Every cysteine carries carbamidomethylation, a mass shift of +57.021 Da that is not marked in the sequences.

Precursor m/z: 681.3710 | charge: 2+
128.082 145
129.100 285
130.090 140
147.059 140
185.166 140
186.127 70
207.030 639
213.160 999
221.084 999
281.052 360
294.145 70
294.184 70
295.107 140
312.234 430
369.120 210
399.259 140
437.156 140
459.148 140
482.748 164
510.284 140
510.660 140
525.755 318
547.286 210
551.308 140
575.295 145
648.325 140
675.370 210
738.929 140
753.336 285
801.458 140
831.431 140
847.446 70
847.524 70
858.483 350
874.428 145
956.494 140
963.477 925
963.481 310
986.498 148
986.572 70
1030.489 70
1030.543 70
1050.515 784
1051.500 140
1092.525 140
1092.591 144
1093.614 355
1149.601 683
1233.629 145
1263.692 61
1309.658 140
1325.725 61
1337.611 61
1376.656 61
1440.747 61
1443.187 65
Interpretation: VIVSPIASETAM(+15.99)K
Reliability: probable, 90%
Close rivals: none
PTMs: oxidation on M12
Monoisotopic mass: 1360.7272 Da
Explained intensity: 34%
Bonds covered: 5 of 12
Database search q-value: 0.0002
Fragment ions: y2 +M(+15.99)K at 294.15, y7 at 753.34, y9 +PI at 963.48, y10 +S at 1050.52, y10++ at 525.76, y11 +V at 1149.60, y11++ at 575.30, b2 +VI at 213.16, b3 +V at 312.23, b4 +S at 399.26, a2 at 185.17

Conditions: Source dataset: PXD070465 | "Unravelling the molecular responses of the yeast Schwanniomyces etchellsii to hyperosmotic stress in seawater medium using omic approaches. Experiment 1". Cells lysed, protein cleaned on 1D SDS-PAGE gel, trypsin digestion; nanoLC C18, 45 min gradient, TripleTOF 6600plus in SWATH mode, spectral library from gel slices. The sample: organism: Schwanniomyces etchellsii; strain: CECT 11406; material: yeast cells. Digestion of the proteins employed trypsin. The experiment used TripleTOF 6600+ as its mass spectrometer.